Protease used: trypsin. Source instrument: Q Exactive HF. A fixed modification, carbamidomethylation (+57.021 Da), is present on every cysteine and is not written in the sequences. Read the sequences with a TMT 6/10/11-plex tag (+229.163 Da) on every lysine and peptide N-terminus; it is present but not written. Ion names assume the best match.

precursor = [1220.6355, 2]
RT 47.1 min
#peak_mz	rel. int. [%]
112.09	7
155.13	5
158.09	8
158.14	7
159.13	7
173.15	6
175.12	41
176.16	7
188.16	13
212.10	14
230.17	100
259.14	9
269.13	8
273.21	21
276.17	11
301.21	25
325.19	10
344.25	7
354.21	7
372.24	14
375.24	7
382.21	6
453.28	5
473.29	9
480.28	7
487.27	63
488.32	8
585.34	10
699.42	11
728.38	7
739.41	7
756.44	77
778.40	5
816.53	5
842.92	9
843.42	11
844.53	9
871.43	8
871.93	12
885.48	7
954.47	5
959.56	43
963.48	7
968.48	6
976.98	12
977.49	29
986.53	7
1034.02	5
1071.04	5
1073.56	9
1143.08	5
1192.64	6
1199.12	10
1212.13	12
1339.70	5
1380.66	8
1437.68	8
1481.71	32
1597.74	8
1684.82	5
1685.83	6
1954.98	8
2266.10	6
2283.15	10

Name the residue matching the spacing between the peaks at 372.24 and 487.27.
It works out to 115.03, which fits aspartate (D) (residue mass 115.03).

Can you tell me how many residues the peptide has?
Its length is 18 residues.

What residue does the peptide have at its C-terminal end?
Arginine, R.

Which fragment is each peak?
175.12 y1; 276.17 y2; 375.24 y3; 488.32 y4; 699.42 y6; 756.44 y7; 885.48 y8; 986.53 y9; 1073.56 y10; 1380.66 y12; 1481.71 y13; 301.21 b1; 372.24 b2; 487.27 b3; 844.53 b4; 959.56 b5; 778.40 b10++; 1684.82 b11; 842.92 b11++; 871.43 b12++; 976.98 b14++; 158.09 y1-NH3; 259.14 y2-NH3; 585.34 y5-NH3; 739.41 y7-NH3; 273.21 a1; 344.25 a2; 816.53 a4; 1212.13 p-NH3++; 212.10 int PN; 269.13 int GPN; 325.19 int PNL; 382.21 int GPNL; 473.29 int DK; 112.09 immonium R-NH3; 230.17 tag ion; 843.42 b11++ 13C; 871.93 b12++ 13C; 1685.83 b11 13C

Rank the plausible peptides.
AADKDTCFSTEGPNLVTR
How sure: 0.99